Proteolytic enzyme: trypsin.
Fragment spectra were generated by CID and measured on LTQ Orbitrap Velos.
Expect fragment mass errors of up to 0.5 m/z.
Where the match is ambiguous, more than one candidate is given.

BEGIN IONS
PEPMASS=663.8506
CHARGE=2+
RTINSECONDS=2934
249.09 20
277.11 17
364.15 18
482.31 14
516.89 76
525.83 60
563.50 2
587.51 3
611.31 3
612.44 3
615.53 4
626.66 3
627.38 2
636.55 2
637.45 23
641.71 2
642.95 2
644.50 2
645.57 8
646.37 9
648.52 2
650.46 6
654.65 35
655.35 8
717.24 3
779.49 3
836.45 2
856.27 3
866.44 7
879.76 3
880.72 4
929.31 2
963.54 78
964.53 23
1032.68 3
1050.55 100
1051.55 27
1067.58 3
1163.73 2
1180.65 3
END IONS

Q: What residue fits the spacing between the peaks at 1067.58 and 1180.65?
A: Taking the difference yields 113.07, in agreement with leucine or isoleucine (L/I), residue mass 113.08.

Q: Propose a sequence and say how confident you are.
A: YLSPSEYNILK
Match probability: 99%

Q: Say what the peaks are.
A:
* 650.46 = y5
* 779.49 = y6
* 866.44 = y7
* 963.54 = y8
* 482.31 = y8++
* 1050.55 = y9
* 525.83 = y9++
* 277.11 = b2
* 364.15 = b3
* 1067.58 = b9
* 1180.65 = b10
* 1032.68 = y9-H2O
* 516.89 = y9-H2O++
* 249.09 = a2
* 654.65 = prec-H2O++
* 964.53 = y8 iso1
* 1051.55 = y9 iso1

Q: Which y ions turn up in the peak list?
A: y5, y6, y7, y8 and y9.

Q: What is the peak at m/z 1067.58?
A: The identity of the m/z 1067.58 peak is b9: the first 9 residues (YLSPSEYNI), charge 1+.